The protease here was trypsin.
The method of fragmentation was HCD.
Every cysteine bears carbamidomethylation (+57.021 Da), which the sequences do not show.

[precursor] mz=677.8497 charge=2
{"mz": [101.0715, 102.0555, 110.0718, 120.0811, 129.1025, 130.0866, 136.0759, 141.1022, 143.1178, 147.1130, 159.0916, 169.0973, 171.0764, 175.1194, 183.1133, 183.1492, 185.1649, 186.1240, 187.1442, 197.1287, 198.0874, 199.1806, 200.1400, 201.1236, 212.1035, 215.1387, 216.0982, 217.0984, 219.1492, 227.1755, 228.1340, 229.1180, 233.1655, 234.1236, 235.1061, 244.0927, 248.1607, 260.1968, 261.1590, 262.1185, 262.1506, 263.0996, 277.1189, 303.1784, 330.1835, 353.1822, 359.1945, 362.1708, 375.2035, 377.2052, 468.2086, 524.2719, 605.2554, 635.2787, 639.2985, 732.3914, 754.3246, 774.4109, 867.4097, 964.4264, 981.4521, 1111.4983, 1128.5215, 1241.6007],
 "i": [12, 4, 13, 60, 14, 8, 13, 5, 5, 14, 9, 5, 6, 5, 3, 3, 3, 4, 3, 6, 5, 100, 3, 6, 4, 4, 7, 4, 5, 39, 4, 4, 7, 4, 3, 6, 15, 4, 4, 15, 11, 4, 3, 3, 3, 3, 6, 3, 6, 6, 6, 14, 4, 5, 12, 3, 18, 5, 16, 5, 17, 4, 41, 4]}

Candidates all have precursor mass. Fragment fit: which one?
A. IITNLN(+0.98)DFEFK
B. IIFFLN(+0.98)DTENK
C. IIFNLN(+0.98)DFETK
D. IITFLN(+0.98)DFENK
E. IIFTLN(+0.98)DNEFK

C
The number of matched b and y ions is 4 for A, 6 for B, 11 for C, 5 for D and 5 for E.

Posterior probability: 99%
Ion assignments:
- Imm-E, 102.0555
- Imm-F, 120.0811
- y1-H2O, 129.1025
- y1-NH3, 130.0866
- y1, 147.1130
- a2, 199.1806
- internal NL-CO, 200.1400
- internal LN(+0.98)-CO, 201.1236
- b2, 227.1755
- internal NL, 228.1340
- internal LN(+0.98), 229.1180
- internal IF-CO, 233.1655
- internal FN-CO, 234.1236
- y2, 248.1607
- internal IF, 261.1590
- internal FN, 262.1185
- internal FE, 277.1189
- y3-H2O, 359.1945
- internal IFN, 375.2035
- y3, 377.2052
- y4, 524.2719
- y5, 639.2985
- y6, 754.3246
- y7, 867.4097
- y8-NH3, 964.4264
- y8, 981.4521
- y9-NH3, 1111.4983
- y9, 1128.5215
- y10, 1241.6007